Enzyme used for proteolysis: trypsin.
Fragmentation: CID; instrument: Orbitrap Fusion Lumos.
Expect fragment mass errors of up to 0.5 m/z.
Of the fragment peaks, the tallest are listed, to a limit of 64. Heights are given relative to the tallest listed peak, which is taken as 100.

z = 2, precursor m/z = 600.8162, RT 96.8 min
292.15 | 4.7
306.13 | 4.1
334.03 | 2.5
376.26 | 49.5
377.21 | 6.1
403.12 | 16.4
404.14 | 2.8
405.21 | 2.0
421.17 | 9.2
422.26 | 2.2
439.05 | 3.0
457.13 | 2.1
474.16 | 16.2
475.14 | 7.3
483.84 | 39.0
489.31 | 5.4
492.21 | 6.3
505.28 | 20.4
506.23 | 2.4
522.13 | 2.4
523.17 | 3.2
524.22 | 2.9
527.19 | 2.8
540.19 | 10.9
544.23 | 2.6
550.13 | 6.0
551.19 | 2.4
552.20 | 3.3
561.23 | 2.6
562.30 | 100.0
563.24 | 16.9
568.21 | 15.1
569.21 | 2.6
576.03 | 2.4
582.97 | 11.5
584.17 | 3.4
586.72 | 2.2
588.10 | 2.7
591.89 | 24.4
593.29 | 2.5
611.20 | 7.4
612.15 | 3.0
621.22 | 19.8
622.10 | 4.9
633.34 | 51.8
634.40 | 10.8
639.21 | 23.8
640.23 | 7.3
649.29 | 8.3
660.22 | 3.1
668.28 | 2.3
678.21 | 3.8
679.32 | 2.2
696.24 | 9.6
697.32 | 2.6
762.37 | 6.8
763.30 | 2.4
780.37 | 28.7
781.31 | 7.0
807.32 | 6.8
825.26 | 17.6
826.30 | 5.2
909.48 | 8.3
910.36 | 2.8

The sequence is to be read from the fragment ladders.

The precursor ion at m/z 600.8162 carries charge 2+, so its neutral mass is 1199.618 Da.

y series read C-terminus first; origin at water plus a proton (19.018):
y1 376.26: +357.24 = K(+229.16)
y2 505.28: +129.02 = E
y3 562.30: +57.02 = G
y4 633.34: +71.04 = A
y5 780.37: +147.03 = F
Step from the last y ion to MH+: 420.26 = a gap of unknown composition

b fragments, read from the N-terminus, starting with one proton (1.007):
b? 421.17: +420.16 = a gap of unknown composition
b? 568.21: +147.04 = F
b? 639.21: +71.00 = A
b? 696.24: +57.03 = G
b? 825.26: +129.02 = E
MH+ minus water minus the last b ion: 357.35 = K(+229.16)

Result: (420.16 Da)FAGEK(+229.16), incomplete where a mass is shown.

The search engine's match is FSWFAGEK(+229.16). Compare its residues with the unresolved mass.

FSW weighs 420.180, for the gap of 420.16.
Its calculated mass is 1199.618 Da, and the precursor gives 1199.618.

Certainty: 0.99
Matched peaks: [(376.26, "y1 +K(+229.16)"), (505.28, "y2 +E"), (562.30, "y3 +G"), (633.34, "y4 +A"), (780.37, "y5 +F"), (483.84, "y6++ +W"), (421.17, "b3 +FSW"), (568.21, "b4 +F"), (639.21, "b5 +A"), (696.24, "b6 +G"), (825.26, "b7 +E"), (762.37, "y5-H2O"), (403.12, "b3-H2O"), (550.13, "b4-H2O"), (621.22, "b5-H2O"), (678.21, "b6-H2O"), (807.32, "b7-H2O"), (540.19, "a4"), (668.28, "a6"), (591.89, "precursor-H2O++"), (377.21, "y1 isotope"), (422.26, "b3 isotope"), (506.23, "y2 isotope"), (551.19, "b4-H2O isotope"), (563.24, "y3 isotope"), (569.21, "b4 isotope"), (622.10, "b5-H2O isotope"), (634.40, "y4 isotope"), (640.23, "b5 isotope"), (679.32, "b6-H2O isotope"), (697.32, "b6 isotope"), (781.31, "y5 isotope"), (826.30, "b7 isotope")]